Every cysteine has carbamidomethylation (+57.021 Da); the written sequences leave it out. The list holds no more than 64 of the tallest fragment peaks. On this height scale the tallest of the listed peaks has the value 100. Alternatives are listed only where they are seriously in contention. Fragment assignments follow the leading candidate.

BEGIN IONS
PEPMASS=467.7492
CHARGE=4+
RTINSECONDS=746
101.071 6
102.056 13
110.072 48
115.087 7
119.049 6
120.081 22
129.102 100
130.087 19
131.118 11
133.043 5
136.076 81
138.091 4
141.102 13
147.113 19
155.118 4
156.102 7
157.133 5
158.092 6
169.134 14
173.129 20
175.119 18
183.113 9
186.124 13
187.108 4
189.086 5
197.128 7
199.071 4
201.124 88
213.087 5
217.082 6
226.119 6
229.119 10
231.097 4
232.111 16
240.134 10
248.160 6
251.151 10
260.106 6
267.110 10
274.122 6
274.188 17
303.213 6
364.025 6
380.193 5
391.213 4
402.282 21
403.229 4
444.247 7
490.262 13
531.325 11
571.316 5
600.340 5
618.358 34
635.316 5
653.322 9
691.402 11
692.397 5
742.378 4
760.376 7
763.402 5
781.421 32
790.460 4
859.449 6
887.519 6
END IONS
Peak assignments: 102.056 -> imm. E; 129.102 -> y1-H2O; 130.087 -> y1-NH3; 136.076 -> imm. Y; 147.113 -> y1; 201.124 -> a2; 229.119 -> b2; 303.213 -> y2; 391.213 -> y6^2+; 402.282 -> y3; 531.325 -> y4; 618.358 -> y5; 781.421 -> y6
Plausible peptides:
  DLGKKDTETVYSEVRK (confidence 90%)
Monoisotopic mass: 1866.9687 Da; Protein match: Platelet endothelial cell adhesion molecule (PECAM1, P16284); Position in protein: 703-718

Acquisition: Sample organism: Homo sapiens. Experimental condition: strain: HUVEC (primary human umbilical vein endothelial cells); material: endothelial cells; treatment: interleukin 1-beta; extract: cytoplasmic fraction; method: Q Exactive, data-dependent acquisition, label-free. Proteins were proteolysed with trypsin. Fragmented using HCD.